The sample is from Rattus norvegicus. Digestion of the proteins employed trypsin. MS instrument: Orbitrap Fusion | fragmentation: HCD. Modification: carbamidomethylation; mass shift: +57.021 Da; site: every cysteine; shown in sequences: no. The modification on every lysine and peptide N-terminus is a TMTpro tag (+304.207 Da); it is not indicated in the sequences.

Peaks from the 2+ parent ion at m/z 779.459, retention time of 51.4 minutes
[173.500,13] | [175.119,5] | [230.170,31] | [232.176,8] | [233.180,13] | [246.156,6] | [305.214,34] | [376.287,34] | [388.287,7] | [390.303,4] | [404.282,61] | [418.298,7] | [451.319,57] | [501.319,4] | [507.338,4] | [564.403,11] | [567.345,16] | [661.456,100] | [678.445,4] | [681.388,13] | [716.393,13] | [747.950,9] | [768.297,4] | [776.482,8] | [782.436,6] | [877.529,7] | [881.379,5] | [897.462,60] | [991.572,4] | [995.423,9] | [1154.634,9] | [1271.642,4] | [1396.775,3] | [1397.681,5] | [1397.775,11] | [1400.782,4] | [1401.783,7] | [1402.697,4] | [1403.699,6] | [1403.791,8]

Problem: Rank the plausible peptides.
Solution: VYNTDPLK, 99%

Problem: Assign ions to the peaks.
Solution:
305.21 whole tag
376.29 a1
404.28 b1
451.32 y1
564.40 y2
567.35 b2
661.46 y3
681.39 b3
776.48 y4
782.44 b4
877.53 y5
897.46 b5
991.57 y6
1154.63 y7

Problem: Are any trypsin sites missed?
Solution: No missed sites.

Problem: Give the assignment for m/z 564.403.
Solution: The peak at m/z 564.403 is y2: the last 2 residues (LK), charge 1+.